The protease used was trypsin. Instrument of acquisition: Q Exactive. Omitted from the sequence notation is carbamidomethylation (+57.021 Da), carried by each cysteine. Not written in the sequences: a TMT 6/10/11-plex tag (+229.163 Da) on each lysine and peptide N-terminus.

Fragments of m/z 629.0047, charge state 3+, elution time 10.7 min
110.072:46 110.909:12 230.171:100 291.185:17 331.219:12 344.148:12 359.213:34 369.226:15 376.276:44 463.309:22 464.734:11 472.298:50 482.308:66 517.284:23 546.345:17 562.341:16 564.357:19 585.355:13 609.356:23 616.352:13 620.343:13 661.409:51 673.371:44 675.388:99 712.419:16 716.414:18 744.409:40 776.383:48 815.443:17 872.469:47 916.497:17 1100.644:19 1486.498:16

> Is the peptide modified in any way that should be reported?
Nope.

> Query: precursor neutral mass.
The neutral mass is 1883.992 Da, from (m/z − 1.00728) × 3.

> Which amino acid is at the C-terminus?
K = lysine.

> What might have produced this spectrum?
{"EIHLNESGDPTSK": 0.99}

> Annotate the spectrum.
{"230.171": "whole tag", "661.409": "y4", "472.298": "b2", "110.072": "imm. H", "376.276": "y1", "359.213": "b1", "609.356": "b3", "463.309": "y2", "564.357": "y3", "546.345": "y3-H2O", "815.443": "y6-H2O", "331.219": "a1"}

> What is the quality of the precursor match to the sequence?
Using the theoretical m/z of 629.0071, one obtains an error of -3.8 ppm.

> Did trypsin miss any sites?
Zero.

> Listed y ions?
y1, y2, y3 and y4.

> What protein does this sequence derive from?
SET nuclear proto-oncogene a (seta, Q7ZUY0), residues 142 to 154.